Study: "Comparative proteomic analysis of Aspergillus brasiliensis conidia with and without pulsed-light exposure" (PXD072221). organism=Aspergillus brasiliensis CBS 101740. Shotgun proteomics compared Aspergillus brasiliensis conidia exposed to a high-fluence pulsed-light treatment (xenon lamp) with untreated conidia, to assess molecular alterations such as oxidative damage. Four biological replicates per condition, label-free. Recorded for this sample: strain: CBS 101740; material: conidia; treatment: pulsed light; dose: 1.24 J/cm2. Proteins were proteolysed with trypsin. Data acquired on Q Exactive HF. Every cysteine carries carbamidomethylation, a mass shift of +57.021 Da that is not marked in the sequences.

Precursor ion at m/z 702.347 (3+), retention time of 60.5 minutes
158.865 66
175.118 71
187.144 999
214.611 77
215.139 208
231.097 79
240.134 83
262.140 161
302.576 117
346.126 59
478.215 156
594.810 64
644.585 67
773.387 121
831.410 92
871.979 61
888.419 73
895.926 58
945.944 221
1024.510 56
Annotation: 262.140 is y2 +KD; 478.215 is y4 +SE; 594.810 is y10 2+; 773.387 is y13 2+ +EID; 945.944 is y16 2+ +TED; 215.139 is b2 +TL; 231.097 is y4-NH3 2+; 187.144 is a2; 346.126 is int. TED
Peptide call: TLTEDEIDERLQAISEKD - strong, 90%
PTMs: none
Elemental formula: C87H145N23O37
Theoretical neutral mass: 2104.0172 Da
Backbone bonds with an ion: 5 of 17
Precursor neutral mass: 2104.019 Da
Residues the ladder does not order: T1-L2, T3-D5, E6-D8, E9-I14, S15-E16, K17-D18